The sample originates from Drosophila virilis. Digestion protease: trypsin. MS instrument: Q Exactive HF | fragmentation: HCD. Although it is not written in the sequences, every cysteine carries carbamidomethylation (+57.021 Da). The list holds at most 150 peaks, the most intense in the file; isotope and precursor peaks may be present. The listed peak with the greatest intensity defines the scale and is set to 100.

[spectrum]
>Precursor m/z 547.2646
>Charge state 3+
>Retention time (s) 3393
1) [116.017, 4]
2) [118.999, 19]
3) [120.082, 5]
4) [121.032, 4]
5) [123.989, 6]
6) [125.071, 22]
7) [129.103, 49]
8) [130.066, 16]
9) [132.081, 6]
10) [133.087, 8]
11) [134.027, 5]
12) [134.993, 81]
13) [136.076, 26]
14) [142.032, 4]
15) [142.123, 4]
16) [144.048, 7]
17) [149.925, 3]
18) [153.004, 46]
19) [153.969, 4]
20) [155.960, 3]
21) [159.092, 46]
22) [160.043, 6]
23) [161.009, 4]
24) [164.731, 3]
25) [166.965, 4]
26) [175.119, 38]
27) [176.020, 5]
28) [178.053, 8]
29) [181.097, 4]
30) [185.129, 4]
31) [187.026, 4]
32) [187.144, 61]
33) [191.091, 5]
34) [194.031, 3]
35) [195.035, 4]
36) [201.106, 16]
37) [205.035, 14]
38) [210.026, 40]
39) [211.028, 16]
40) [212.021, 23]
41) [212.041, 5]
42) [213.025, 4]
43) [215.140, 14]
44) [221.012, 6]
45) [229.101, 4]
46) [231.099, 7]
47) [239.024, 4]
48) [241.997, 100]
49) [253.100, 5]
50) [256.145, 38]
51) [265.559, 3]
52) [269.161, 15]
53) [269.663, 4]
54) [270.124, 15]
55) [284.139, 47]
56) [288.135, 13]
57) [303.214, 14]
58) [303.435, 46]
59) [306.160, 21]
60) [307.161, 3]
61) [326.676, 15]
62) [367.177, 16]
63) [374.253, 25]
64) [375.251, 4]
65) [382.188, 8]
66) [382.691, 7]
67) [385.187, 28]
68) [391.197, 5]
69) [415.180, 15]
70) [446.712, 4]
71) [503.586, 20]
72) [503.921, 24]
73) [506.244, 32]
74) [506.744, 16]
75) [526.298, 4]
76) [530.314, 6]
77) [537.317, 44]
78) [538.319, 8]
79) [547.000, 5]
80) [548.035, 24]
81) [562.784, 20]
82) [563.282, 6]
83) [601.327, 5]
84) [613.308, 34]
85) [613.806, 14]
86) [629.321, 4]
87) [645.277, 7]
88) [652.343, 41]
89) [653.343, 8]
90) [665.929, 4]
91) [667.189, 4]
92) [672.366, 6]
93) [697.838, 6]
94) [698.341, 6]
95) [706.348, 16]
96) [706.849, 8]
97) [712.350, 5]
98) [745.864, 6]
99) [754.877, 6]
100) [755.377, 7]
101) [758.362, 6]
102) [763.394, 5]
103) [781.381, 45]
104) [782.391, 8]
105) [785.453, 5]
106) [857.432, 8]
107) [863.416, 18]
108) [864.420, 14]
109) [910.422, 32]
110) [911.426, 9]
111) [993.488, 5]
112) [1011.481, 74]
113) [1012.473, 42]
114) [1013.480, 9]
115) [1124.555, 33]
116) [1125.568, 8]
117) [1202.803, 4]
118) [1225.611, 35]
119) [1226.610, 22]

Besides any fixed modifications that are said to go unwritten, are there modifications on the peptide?
None to report.

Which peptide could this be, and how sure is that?
MPWTITEEDYAKR
How sure: 0.99

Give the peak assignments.
- y1, 175.119
- y2, 303.214
- y3, 374.253
- y4, 537.317
- y4^2, 269.161
- y5, 652.343
- y5^2, 326.676
- y6, 781.381
- y6^2, 391.197
- y7, 910.422
- y8, 1011.481
- y8^2, 506.244
- y9, 1124.555
- y9^2, 562.784
- y10, 1225.611
- y10^2, 613.308
- y11^2, 706.348
- y12^2, 754.877
- y12^3, 503.586
- b2, 229.101
- b3, 415.180
- b5, 629.321
- y6-18^2, 382.188
- y7-18^2, 446.712
- y11-17^2, 697.838
- y12-18^2, 745.864
- b6-18, 712.350
- a2, 201.106
- int(PWT-18), 367.177
- int(PWT), 385.187
- imm Y, 136.076
- imm W, 159.092
- y4^2 iso1, 269.663
- y6-18^2 iso1, 382.691
- y12^3 iso1, 503.921
- y8^2 iso1, 506.744
- y4 iso1, 538.319
- y9^2 iso1, 563.282
- y10^2 iso1, 613.806
- y5 iso1, 653.343
- y11-17^2 iso1, 698.341
- y11^2 iso1, 706.849
- y12^2 iso1, 755.377
- y6 iso1, 782.391
- y7 iso1, 911.426
- y9 iso1, 1125.568
- y10 iso1, 1226.610
Further peaks fit a co-eluting peptide: RMDNGALVLASPEIR (3+, m/z 547.96): b6 645.277, y6 672.366, b7 758.362, y7 785.453, b8 857.432